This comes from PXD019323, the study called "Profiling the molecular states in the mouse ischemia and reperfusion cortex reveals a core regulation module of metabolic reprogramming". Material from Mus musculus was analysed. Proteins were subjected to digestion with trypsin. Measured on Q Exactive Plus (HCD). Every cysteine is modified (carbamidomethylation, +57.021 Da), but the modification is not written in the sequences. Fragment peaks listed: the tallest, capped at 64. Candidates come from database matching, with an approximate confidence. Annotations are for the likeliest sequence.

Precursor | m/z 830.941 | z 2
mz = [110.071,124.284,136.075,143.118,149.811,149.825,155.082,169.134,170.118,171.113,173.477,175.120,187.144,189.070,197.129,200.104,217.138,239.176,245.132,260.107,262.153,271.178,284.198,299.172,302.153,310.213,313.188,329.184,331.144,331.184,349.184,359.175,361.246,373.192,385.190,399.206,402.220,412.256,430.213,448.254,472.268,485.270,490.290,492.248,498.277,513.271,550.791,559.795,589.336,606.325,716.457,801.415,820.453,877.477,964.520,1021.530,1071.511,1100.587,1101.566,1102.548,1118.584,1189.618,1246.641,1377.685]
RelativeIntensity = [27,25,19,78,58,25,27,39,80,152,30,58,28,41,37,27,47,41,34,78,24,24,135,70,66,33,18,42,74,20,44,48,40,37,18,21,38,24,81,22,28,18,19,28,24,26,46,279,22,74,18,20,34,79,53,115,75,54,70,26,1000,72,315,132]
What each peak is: y1 (175.120), y2 (262.153), y3 (349.184), y4 (448.254), y6 (606.325), y7 (820.453), y8 (877.477), y10 (1021.530), y11 (1118.584), y11^2 (559.795), y12 (1189.618), y13 (1246.641), y14 (1377.685), b2 (171.113), b3 (284.198), y11-NH3 (1101.566), y11-H2O^2 (550.791), a2 (143.118), int(PG) (155.082), int(MG) (189.070), int(IM-CO) (217.138), int(IM) (245.132), int(MGA) (260.107), int(IMG) (302.153), int(GK(hib)G) (329.184), int(IMGA) (373.192), int(PGSGK(hib)) (513.271)
Hits:
1) AVIMGAPGSGK(hib)GTVSSR, probability 0.90
Modified residues: hydroxyisobutyrylation on K11; Chemical formula: C69H121N21O24S; Monoisotopic mass: 1659.8614 Da; Intensity explained: 70%; Bond coverage: 13 of 16; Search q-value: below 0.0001